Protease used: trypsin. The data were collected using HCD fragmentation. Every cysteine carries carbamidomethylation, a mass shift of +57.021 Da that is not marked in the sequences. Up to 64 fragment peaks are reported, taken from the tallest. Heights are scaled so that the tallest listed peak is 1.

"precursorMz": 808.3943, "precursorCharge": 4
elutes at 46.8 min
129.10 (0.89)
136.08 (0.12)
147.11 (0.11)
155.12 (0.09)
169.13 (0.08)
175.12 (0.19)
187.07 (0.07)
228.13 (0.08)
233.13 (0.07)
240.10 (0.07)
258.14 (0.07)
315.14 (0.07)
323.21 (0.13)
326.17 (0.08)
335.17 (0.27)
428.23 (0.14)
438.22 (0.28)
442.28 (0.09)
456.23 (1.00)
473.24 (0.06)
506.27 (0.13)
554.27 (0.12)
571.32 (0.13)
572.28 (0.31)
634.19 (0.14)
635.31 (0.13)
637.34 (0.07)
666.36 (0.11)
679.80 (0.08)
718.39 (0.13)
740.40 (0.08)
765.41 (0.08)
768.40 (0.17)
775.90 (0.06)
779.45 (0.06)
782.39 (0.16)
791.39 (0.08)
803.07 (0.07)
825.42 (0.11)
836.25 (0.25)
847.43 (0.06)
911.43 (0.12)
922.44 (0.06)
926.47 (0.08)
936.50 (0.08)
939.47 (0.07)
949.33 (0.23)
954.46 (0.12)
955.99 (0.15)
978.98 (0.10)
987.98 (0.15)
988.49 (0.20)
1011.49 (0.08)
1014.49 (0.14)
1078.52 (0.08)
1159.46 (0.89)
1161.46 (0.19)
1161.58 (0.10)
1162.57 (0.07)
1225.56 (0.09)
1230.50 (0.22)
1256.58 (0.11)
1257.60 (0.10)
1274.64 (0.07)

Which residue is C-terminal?
R (arginine).

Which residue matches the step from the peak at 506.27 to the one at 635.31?
Delta = 129.04; match: glutamate (E) (residue mass 129.04).

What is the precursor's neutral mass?
The value is 3229.548 Da, the product of (m/z − 1.00728) and 4.

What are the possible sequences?
SRSPGSPVGEGTGSPPKWQIGEQEFEALM[Oxidation]R (confidence 99%)

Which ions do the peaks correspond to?
175.12 is y1 | 323.21 is internal-PPK | 326.17 is b7-18^2 | 335.17 is b7^2 | 428.23 is b4 | 442.28 is y4-64 | 506.27 is y4 | 554.27 is b6-18 | 571.32 is y5-64 | 572.28 is b6 | 635.31 is y5 | 637.34 is internal-PPKWQ | 718.39 is y6-64 | 740.40 is a8 | 768.40 is b8 | 782.39 is y6 | 825.42 is b9 | 847.43 is y7-64 | 911.43 is y7 | 926.47 is a10 | 939.47 is y15^2 | 954.46 is b10 | 955.99 is y16-64^2 | 978.98 is y16-18^2 | 987.98 is y16^2 | 988.49 is y16^2 M+1 | 1011.49 is b11 | 1225.56 is y10 | 1256.58 is b14 | 1274.64 is y11-64

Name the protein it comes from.
Alpha-adducin (ADD1, P35611), residues 353 to 382.